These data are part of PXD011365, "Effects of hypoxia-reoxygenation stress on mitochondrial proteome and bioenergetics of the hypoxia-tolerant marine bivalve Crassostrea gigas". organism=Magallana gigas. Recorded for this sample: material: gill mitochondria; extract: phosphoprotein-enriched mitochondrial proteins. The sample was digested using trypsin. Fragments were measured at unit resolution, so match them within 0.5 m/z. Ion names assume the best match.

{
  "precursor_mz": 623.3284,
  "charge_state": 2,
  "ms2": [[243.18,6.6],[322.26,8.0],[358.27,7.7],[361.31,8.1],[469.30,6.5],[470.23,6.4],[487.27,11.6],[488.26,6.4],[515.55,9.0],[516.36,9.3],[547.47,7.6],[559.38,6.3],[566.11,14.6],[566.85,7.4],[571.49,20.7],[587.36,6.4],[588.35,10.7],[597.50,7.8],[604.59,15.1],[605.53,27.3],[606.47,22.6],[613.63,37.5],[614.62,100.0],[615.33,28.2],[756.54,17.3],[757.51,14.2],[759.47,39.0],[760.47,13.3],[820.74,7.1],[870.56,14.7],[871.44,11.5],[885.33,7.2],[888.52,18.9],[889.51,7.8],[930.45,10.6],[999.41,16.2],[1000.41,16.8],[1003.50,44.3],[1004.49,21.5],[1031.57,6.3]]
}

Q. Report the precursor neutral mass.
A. 1244.642 Da, from (m/z − 1.00728) × 2.

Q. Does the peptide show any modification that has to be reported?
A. None to report.

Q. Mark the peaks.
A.
361.31 y3
759.47 y7
888.52 y8
1003.50 y9
358.27 b3
487.27 b4
885.33 b8
870.56 y8-H2O
469.30 b4-H2O
614.62 prec-H2O++
760.47 y7 iso1
889.51 y8 iso1
1004.49 y9 iso1

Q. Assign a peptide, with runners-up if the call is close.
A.
#1 NKDEPMGITLK (almost certain, 99%)

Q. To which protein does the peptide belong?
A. Peripheral plasma membrane protein CASK (A0A8W8IPP4), residues 513 to 523; number of other genes with the same peptide: 2.